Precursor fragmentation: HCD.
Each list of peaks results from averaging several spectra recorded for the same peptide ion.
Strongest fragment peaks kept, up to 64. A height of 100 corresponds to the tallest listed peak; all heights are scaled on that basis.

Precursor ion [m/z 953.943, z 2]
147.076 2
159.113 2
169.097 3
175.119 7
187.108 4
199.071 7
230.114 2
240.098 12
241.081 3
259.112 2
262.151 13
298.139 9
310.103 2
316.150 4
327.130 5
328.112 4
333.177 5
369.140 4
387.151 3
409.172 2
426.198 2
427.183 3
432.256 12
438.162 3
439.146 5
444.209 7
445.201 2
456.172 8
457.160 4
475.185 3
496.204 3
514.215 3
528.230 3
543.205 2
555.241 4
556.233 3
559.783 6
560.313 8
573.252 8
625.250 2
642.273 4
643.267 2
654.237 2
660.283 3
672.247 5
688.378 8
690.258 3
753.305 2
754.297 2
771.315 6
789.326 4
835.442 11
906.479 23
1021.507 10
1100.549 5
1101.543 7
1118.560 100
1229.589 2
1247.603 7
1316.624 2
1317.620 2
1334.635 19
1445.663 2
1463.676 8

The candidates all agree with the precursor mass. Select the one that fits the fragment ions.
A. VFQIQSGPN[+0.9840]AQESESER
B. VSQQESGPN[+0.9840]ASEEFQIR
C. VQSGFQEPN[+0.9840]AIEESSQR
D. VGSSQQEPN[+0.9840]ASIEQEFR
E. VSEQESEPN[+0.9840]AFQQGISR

E

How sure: 99%
Annotation:
- y1, 175.12
- y2, 262.15
- y4, 432.26
- y5, 560.31
- y6, 688.38
- y7, 835.44
- y8, 906.48
- y9, 1021.51
- y10, 1118.56
- y10^2, 559.78
- y11, 1247.60
- y12, 1334.64
- y13, 1463.68
- b2, 187.11
- b3, 316.15
- b4, 444.21
- b5, 573.25
- b6, 660.28
- b7, 789.33
- y10-H2O, 1100.55
- y11-H2O, 1229.59
- y12-H2O, 1316.62
- y13-H2O, 1445.66
- b2-H2O, 169.10
- b3-H2O, 298.14
- b4-H2O, 426.20
- b4-NH3, 427.18
- b5-H2O, 555.24
- b6-H2O, 642.27
- b7-H2O, 771.32
- a2, 159.11
- internal EQE-H2O, 369.14
- internal EQE, 387.15
- b6-H2O+i, 643.27
- y12-H2O+i, 1317.62